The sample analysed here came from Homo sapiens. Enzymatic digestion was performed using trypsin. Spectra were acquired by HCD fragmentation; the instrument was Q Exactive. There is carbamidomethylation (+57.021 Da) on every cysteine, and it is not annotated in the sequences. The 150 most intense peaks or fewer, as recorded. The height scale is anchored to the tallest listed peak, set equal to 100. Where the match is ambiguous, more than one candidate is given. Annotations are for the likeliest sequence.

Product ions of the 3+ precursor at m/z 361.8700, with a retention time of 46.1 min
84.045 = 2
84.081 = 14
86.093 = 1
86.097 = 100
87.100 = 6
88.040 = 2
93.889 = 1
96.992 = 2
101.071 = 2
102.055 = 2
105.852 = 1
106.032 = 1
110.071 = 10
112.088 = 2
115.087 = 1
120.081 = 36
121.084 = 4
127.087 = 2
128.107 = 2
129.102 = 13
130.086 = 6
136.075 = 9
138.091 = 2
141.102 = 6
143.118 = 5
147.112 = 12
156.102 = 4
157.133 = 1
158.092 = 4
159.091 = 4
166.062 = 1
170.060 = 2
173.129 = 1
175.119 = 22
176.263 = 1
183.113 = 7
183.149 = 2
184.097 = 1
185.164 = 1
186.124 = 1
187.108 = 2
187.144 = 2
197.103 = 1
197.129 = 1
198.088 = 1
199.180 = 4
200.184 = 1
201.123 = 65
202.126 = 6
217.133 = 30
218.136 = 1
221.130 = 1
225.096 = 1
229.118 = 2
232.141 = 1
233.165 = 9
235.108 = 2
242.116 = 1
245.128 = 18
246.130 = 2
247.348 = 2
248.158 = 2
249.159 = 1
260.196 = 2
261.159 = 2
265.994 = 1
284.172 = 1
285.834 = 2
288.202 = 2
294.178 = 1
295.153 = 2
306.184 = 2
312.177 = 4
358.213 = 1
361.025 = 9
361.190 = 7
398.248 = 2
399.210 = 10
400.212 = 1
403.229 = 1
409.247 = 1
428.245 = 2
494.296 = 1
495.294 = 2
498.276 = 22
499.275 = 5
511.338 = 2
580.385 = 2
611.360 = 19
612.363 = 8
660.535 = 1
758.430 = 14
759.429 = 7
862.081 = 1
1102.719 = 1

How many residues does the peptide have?
The peptide has 9 residues.

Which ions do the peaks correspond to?
175.119 y1, 312.177 y2, 399.210 y3, 498.276 y4, 611.360 y5, 306.184 y5^2, 758.430 y6, 428.245 y7^2, 285.834 y7^3, 229.118 b2, 158.092 y1-17, 295.153 y2-17, 88.040 a1, 201.123 a2, 187.108 int VS, 197.103 int SH-28, 217.133 int PF-28, 225.096 int SH, 233.165 int FI-28, 245.128 int PF, 261.159 int FI, 358.213 int LPF, 86.097 Imm-L/I, 110.071 Imm-H, 112.088 Imm-R-17, 120.081 Imm-F, 87.100 Imm-L/I M+1, 121.084 Imm-F M+1, 202.126 a2 M+1, 218.136 int PF-28 M+1, 246.130 int PF M+1, 400.212 y3 M+1, 499.275 y4 M+1, 612.363 y5 M+1, 759.429 y6 M+1

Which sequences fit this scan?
{"DLPFIVSHR": "99%"}